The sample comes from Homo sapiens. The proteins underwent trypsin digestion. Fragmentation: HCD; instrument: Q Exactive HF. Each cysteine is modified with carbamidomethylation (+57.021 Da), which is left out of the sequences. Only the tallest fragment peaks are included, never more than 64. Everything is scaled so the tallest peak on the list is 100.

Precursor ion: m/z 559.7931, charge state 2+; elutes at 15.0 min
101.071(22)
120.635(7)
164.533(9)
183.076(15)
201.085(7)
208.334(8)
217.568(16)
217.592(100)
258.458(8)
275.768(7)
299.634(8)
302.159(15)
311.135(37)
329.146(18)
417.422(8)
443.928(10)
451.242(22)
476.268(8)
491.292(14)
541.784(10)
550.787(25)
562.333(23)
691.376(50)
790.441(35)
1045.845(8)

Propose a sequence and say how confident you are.
  EAQVEATSRK - 99%

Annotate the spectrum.
immonium Q = 101.071, b2-H2O = 183.076, b2 = 201.085, b3-H2O = 311.135, b3 = 329.146, y8-NH3++ = 451.242, y4 = 491.292, p-H2O++ = 550.787, y5 = 562.333, y6 = 691.376, y7 = 790.441